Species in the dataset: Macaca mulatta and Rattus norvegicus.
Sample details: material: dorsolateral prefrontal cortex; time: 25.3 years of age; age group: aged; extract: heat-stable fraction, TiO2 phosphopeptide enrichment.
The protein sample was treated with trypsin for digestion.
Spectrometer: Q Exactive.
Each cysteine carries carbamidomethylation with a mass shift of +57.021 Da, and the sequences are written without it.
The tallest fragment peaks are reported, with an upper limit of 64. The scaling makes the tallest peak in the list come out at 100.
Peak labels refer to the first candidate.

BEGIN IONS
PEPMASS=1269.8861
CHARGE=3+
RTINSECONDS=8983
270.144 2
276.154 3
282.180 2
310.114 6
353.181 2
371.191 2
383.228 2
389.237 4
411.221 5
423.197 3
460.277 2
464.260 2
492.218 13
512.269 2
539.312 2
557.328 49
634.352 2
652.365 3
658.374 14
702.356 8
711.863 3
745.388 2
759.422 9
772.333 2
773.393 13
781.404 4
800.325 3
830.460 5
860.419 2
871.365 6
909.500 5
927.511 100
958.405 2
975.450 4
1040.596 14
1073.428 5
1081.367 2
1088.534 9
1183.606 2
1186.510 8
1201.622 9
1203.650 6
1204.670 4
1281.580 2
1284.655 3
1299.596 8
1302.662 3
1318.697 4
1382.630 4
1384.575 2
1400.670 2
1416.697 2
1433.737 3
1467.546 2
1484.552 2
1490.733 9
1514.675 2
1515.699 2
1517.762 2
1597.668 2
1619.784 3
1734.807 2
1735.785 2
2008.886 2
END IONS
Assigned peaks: 270.14 -> internal PAT, 276.15 -> y2, 282.18 -> internal PLA, 310.11 -> b3, 371.19 -> internal PATT, 383.23 -> internal LPAT, 389.24 -> y3, 411.22 -> internal PALE, 423.20 -> b4, 460.28 -> y4, 464.26 -> y9²⁺, 492.22 -> b5-H3PO4, 539.31 -> y5-H2O, 557.33 -> y5, 658.37 -> y6, 702.36 -> b7-H3PO4, 759.42 -> y7, 772.33 -> a7, 773.39 -> b8-H3PO4, 800.33 -> b7, 830.46 -> y8, 860.42 -> b9-H3PO4, 871.37 -> b8, 909.50 -> y9-H2O, 927.51 -> y9, 958.41 -> b9, 975.45 -> b10-H3PO4, 1040.60 -> y10, 1073.43 -> b10, 1088.53 -> b11-H3PO4, 1186.51 -> b11, 1201.62 -> b12-H3PO4, 1203.65 -> y11, 1281.58 -> b12-H2O, 1299.60 -> b12, 1302.66 -> b13-H3PO4, 1318.70 -> y12, 1382.63 -> b13-H2O, 1416.70 -> b14-H3PO4, 1490.73 -> y14, 1514.68 -> b14, 1517.76 -> b15-H3PO4, 1619.78 -> y15, 1734.81 -> y16
Leading candidate: GHDLS(ph)PLASDILTNTS(ph)GSM(ox)DEGDDYLPATTPALEK, tentative, 55%; GHDLS(ph)PLASDILTNTSGS(ph)M(ox)DEGDDYLPATTPALEK, tentative, 40%; GHDLS(ph)PLASDILTNT(ph)SGSM(ox)DEGDDYLPATTPALEK, doubtful, 5%
Measured neutral mass: 3806.636 Da